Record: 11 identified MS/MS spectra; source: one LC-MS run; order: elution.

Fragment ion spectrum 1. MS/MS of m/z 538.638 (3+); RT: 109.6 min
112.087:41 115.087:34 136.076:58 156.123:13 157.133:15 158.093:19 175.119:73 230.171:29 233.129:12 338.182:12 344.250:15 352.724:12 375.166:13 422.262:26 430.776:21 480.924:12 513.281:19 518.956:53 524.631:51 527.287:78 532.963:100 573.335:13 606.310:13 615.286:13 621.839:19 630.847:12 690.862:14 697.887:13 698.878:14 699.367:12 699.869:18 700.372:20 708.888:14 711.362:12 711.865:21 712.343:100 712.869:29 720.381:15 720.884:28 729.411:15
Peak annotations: 175.12: y1, 338.18: y2, 615.29: y4, 712.34: y5, 158.09: y1-NH3, 606.31: y9-NH3++, 573.34: b3-NH3, 532.96: p-NH3+++, 375.17: int. PYN, 112.09: R-NH3 immonium, 136.08: Y immonium, 230.17: whole tag
Best hit: [TMT6plex]-RGFRRPYNYR, 0.90
Cleavages seen: 4 of 9

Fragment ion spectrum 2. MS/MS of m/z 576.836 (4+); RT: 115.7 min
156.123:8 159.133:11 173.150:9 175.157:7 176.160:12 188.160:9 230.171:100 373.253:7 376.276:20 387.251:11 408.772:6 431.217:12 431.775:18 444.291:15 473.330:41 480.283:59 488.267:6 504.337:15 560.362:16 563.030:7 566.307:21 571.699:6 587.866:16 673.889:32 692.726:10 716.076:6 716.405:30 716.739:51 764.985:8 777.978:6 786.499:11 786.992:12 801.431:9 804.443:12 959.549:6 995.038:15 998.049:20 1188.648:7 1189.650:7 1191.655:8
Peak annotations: 376.28: y1, 473.33: y2, 560.36: y3, 587.87: y7++, 673.89: y9++, 387.25: b3++, 230.17: whole tag
Best hit: [TMT6plex]-GK[TMT6plex]EANGDAGEK[TMT6plex]SPK[TMT6plex], 0.90
Cleavages seen: 6 of 13

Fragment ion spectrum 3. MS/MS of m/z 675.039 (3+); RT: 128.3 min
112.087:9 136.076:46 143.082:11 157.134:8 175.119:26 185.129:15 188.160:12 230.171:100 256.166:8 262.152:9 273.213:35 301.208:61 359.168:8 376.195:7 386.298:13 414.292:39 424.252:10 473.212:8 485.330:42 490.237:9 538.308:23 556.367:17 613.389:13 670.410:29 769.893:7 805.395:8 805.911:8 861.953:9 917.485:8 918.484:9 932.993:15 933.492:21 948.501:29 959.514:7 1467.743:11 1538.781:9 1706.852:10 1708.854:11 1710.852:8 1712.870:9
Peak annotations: 175.12: y1, 262.15: y2, 376.20: y3, 490.24: y4, 424.25: y5++, 538.31: y7++, 1467.74: y11, 1538.78: y12, 769.89: y12++, 861.95: y14++, 301.21: b1, 414.29: b2, 485.33: b3, 556.37: b4, 613.39: b5, 670.41: b6, 948.50: b8, 359.17: y3-NH3, 473.21: y4-NH3, 959.51: y6-NH3, 273.21: a1, 386.30: a2, 143.08: int. AA, 157.13: int. LA-CO, 185.13: int. LA, 256.17: int. LAA, 112.09: R-NH3 immonium, 136.08: Y immonium, 230.17: whole tag
Best hit: [TMT6plex]-ALAAGGYDVEK[TMT6plex]NNSR, 0.99
Cleavages seen: 12 of 14

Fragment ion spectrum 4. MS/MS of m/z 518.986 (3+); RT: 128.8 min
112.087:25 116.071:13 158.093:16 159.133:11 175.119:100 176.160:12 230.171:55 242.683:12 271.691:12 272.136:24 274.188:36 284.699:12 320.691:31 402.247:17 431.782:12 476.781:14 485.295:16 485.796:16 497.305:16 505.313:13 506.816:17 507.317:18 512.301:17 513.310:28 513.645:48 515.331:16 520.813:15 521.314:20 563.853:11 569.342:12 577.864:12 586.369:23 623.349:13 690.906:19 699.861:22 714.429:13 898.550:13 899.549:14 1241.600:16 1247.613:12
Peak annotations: 175.12: y1, 402.25: y3, 515.33: y4, 586.37: y5, 714.43: y6, 898.55: y8, 271.69: b2++, 485.30: b6++, 520.81: b7++, 158.09: y1-NH3, 272.14: y2-NH3, 569.34: y5-NH3, 320.69: b3-NH3++, 476.78: b6-NH3++, 512.30: b7-NH3++, 513.31: p-NH3+++, 112.09: R-NH3 immonium, 230.17: whole tag, 485.80: b6++ isotope, 513.65: p-NH3+++ isotope, 521.31: b7++ isotope, 899.55: y8 isotope
Best hit: [TMT6plex]-RRDLAQALINR, 0.99
Cleavages seen: 7 of 10

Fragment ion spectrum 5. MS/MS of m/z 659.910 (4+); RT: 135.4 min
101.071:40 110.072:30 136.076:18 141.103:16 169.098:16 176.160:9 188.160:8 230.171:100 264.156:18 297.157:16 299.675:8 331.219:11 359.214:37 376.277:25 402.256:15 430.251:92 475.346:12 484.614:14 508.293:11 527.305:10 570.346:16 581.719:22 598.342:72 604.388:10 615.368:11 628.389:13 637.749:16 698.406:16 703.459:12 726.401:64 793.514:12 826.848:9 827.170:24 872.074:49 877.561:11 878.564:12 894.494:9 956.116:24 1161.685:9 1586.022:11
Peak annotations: 376.28: y1, 475.35: y2, 604.39: y3, 703.46: y4, 872.07: y9++, 581.72: y9+++, 956.12: y11++, 637.75: y11+++, 359.21: b1, 430.25: b2, 527.31: b3, 598.34: b4, 726.40: b5, 894.49: b7, 331.22: a1, 402.26: a2, 570.35: a4, 698.41: a5, 141.10: int. AP-CO, 169.10: int. AP, 297.16: int. PAQ, 101.07: Q immonium, 230.17: whole tag
Best hit: [TMT6plex]-EAPAQPAPEK[TMT6plex]VK[TMT6plex]VEVK[TMT6plex], 0.99
Cleavages seen: 10 of 15

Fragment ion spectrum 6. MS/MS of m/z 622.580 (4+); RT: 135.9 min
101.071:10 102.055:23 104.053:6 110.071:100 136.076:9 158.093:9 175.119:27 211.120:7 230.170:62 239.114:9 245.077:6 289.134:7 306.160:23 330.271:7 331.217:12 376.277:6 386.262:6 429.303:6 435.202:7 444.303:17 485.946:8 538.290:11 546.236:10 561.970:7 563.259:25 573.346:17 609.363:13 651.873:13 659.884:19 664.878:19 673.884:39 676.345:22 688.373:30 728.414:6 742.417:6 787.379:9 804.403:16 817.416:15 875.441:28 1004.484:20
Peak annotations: 175.12: y1, 306.16: y2, 435.20: y3, 563.26: y4, 676.35: y5, 804.40: y6, 875.44: y7, 1004.48: y8, 331.22: b1, 444.30: b2, 573.35: b3, 688.37: b4, 817.42: b5, 673.88: b8++, 742.42: b9++, 538.29: b10+++, 561.97: b11+++, 158.09: y1-NH3, 289.13: y2-NH3, 546.24: y4-NH3, 787.38: y6-NH3, 664.88: b8-H2O++, 211.12: int. TH-CO, 239.11: int. TH, 245.08: int. ED, 429.30: int. AK[TMT6plex], 101.07: Q immonium, 102.06: E immonium, 104.05: M immonium, 110.07: H immonium, 230.17: whole tag
Best hit: [TMT6plex]-TLEDEAK[TMT6plex]THEAQIQEMR, 0.99
Cleavages seen: 14 of 16

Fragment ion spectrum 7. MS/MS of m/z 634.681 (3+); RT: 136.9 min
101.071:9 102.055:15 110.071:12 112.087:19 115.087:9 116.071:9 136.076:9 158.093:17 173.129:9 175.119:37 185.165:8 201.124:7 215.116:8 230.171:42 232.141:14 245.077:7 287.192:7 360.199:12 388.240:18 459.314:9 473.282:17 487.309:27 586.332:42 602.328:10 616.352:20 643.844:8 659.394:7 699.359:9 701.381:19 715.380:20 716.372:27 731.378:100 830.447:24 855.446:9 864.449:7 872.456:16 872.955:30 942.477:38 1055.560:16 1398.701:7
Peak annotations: 175.12: y1, 232.14: y2, 360.20: y3, 473.28: y4, 602.33: y5, 716.37: y6, 586.33: y10++, 643.84: y11++, 287.19: b1, 388.24: b2, 487.31: b3, 616.35: b4, 731.38: b5, 830.45: b6, 715.38: b11++, 158.09: y1-NH3, 215.12: y2-NH3, 855.45: y7-NH3, 942.48: y8-NH3, 1055.56: y9-NH3, 1398.70: y12-NH3, 699.36: y12-H2O++, 459.31: a3, 173.13: int. TV-CO, 201.12: int. TV, 245.08: int. ED, 101.07: Q immonium, 102.06: E immonium, 112.09: R-NH3 immonium, 230.17: whole tag
Best hit: [TMT6plex]-GTVEDVISRNEIQGR, 0.99
Cleavages seen: 12 of 14

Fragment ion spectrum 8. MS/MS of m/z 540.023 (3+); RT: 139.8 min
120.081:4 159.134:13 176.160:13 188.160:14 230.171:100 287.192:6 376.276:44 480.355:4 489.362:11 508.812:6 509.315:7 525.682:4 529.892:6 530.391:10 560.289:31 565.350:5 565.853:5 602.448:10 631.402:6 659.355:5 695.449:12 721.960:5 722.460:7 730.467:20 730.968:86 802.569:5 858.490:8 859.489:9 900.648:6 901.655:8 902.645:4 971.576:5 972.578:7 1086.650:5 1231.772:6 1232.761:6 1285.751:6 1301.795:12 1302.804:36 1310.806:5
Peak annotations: 376.28: y1, 489.36: y2, 602.45: y3, 480.36: y4++, 529.89: y5++, 287.19: b1, 560.29: b4, 659.36: b5, 508.81: b6++, 565.35: b7++, 230.17: whole tag, 509.32: b6++ isotope, 565.85: b7++ isotope
Best hit: [TMT6plex]-GTGDVK[TMT6plex]LLK[TMT6plex], 0.99
Cleavages seen: 6 of 8

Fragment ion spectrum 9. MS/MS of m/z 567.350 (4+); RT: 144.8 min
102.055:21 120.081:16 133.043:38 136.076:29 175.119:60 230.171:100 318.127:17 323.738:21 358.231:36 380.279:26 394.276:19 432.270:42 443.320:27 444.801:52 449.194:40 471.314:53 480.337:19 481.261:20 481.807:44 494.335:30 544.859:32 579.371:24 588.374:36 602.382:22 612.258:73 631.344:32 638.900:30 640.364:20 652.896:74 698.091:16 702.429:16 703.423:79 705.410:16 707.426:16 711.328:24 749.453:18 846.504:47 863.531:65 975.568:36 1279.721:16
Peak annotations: 175.12: y1, 863.53: y5, 432.27: y5++, 481.81: y6++, 1279.72: y9, 640.36: y9++, 394.28: b3++, 444.80: b4++, 494.34: b5++, 544.86: b6++, 588.37: b7++, 652.90: b8++, 702.43: b9++, 698.09: b13+++, 602.38: y3-NH3, 749.45: y4-NH3, 846.50: y5-NH3, 579.37: b7-H2O++, 102.06: E immonium, 120.08: F immonium, 230.17: whole tag
Best hit: [TMT6plex]-SK[TMT6plex]ITVTSEVPFSK[TMT6plex]R, 0.99
Cleavages seen: 8 of 13

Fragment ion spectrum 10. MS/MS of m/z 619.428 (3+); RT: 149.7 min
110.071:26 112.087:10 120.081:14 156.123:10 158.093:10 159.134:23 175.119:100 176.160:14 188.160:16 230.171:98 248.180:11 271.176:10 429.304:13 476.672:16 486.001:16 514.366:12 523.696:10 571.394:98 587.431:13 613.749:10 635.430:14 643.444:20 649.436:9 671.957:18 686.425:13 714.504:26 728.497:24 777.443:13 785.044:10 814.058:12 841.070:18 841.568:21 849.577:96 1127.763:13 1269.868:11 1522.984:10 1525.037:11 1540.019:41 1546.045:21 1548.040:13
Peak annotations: 175.12: y1, 514.37: y4, 571.39: y5, 686.43: y6, 1269.87: y9, 635.43: y9++, 587.43: b1, 643.44: b5++, 671.96: b6++, 728.50: b7++, 785.04: b8++, 841.57: b9++, 158.09: y1-NH3, 271.18: y2-NH3, 613.75: p-NH3+++, 112.09: R-NH3 immonium, 230.17: whole tag
Best hit: [TMT6plex]-K[TMT6plex]LIK[TMT6plex]DGLIIR, 0.99
Cleavages seen: 7 of 9

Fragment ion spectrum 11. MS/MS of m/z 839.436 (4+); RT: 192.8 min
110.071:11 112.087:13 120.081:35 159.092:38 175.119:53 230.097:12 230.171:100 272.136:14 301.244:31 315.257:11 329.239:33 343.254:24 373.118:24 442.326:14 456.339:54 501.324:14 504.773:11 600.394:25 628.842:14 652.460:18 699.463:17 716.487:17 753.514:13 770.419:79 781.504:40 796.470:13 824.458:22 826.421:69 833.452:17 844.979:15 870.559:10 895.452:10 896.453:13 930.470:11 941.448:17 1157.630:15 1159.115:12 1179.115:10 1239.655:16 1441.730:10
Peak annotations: 175.12: y1, 628.84: y10++, 770.42: y13++, 343.25: b1, 456.34: b2, 652.46: b4, 781.50: b5, 1239.66: y10-NH3, 315.26: a1, 753.51: a5, 373.12: int. PC[Carbamidomethyl]D, 112.09: R-NH3 immonium, 120.08: F immonium, 230.17: whole tag
Best hit: [TMT6plex]-LLPVEPC[Carbamidomethyl]DLTEGFDPSVPPRTPQEYLR, 0.90
Cleavages seen: 7 of 26

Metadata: Species sampled: Mus musculus. The study asks how a stem-loop in the 5' UTR of mouse Hoxa9 mRNA recruits ribosomes through rRNA expansion segment ES9S. RNA-protein complexes were pulled down with 4xS1m-aptamer fusion RNAs (Hoxa9 elements P3 and P4 in C3H/10T1/2 cell lysate; Hoxa9 IRES180 and an unrelated viral IRES in E11.5 embryo lysate) against an aptamer-only control, and quantified by TMT 6plex. Sample conditions: strain: C3H/10T1/2; material: cell lysate; extract: 4xS1m aptamer RNA pulldown, RNase A eluate. The protein sample was treated with trypsin for digestion. How were the spectra acquired? On LTQ Orbitrap Elite, using HCD.